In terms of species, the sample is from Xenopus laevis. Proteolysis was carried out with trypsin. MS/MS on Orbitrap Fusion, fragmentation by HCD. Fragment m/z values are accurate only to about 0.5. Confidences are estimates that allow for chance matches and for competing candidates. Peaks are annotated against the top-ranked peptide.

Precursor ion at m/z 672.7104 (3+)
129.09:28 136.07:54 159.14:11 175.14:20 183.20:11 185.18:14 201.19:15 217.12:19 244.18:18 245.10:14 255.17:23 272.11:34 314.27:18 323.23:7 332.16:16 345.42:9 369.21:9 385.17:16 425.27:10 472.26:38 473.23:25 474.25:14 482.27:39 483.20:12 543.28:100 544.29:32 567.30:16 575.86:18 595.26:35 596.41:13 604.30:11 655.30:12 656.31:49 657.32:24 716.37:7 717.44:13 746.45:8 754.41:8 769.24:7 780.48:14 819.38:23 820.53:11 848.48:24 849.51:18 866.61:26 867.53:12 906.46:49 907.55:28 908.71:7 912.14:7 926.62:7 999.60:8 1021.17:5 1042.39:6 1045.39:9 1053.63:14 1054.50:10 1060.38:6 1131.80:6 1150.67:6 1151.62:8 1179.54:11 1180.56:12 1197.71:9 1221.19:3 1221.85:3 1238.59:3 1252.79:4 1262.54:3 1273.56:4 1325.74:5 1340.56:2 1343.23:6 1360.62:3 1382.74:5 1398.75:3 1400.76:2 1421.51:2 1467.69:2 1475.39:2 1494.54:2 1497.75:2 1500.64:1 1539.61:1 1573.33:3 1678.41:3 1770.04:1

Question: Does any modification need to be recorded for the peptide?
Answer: No.

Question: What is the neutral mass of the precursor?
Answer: 2015.109 Da, the result of (m/z minus 1.00728) times 3.

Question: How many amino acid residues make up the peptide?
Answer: Residues: 19.

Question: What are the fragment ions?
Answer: y1 +R at 175.14, y2 +P at 272.11, y3 +L at 385.17, y4 +S at 472.26, y5 +A at 543.28, y6 +I at 656.31, y7 +Y at 819.38, y8 +S at 906.46, y9 +F at 1053.63, y10 +P at 1150.67, y10(2+) at 575.86, b6 at 595.26, b12 at 1197.71, b13 +Y at 1360.62, y2-NH3 at 255.17, b9-H2O at 848.48, b12-H2O at 1179.54, a2 at 183.20, b5 or b10(2+) at 482.27, Y immonium at 136.07, y5 iso1 at 544.29, b6 iso1 at 596.41, y6 iso1 at 657.32, y7 iso1 at 820.53, y8 iso1 at 907.55, y9 iso1 at 1054.50

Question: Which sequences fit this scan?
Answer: IPVTALPSSPFSYIASLPR
Assignment confidence: 99%

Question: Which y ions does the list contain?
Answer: y1, y2, y3, y4, y5, y6, y7, y8, y9 and y10.